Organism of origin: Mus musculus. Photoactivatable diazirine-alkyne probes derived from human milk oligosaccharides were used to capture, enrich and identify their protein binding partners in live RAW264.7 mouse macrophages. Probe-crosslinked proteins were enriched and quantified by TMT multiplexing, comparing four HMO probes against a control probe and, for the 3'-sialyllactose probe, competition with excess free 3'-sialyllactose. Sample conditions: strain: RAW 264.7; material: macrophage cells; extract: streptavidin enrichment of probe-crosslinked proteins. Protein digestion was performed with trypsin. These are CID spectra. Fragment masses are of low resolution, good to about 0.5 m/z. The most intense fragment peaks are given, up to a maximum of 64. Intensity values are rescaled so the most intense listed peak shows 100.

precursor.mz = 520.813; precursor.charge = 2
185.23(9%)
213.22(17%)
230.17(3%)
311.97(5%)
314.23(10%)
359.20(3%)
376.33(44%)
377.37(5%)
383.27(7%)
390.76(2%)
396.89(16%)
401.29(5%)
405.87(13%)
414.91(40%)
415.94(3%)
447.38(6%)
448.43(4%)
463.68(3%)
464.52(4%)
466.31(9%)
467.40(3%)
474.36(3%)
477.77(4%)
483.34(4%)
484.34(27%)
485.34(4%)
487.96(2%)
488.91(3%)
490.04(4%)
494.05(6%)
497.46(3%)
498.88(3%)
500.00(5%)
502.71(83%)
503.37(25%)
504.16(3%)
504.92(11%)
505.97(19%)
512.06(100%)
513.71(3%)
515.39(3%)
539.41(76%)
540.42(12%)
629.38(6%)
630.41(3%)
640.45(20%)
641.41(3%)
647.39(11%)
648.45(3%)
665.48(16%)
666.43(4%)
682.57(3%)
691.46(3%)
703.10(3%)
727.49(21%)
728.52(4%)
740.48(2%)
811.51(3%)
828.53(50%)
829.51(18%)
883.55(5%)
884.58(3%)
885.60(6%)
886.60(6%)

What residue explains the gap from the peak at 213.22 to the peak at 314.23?
That is a gap of 101.01, so it matches threonine (T) (residue mass 101.05).

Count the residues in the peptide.
Its length is 7 residues.

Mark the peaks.
| m/z | ion |
|---|---|
| 376.33 | y1 +K(+229.16) |
| 539.41 | y2 +Y |
| 640.45 | y3 +T |
| 727.49 | y4 +S |
| 828.53 | y5 +T |
| 414.91 | y5++ |
| 213.22 | b2 +IV |
| 314.23 | b3 +T |
| 401.29 | b4 +S |
| 665.48 | b6 +TY |
| 811.51 | y5-NH3 |
| 405.87 | y5-H2O++ |
| 383.27 | b4-H2O |
| 484.34 | b5-H2O |
| 647.39 | b6-H2O |
| 185.23 | a2 |
| 474.36 | a5 |
| 512.06 | p-H2O++ |
| 377.37 | y1 iso1 |
| 485.34 | b5-H2O iso1 |
| 540.42 | y2 iso1 |
| 641.41 | y3 iso1 |
| 648.45 | b6-H2O iso1 |
| 666.43 | b6 iso1 |
| 728.52 | y4 iso1 |
| 829.51 | y5 iso1 |

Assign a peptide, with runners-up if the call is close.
{"IVTSTYK(+229.16)": "99%"}

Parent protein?
Cathepsin Z (Ctsz, Q9WUU7), residues 278 to 284.

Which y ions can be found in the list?
y1, y2, y3, y4 and y5.

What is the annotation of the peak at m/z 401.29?
At m/z 401.29 the ion is b4, which denotes the first 4 residues (IVTS), charge 1+.

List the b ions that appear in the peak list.
b2, b3, b4 and b6.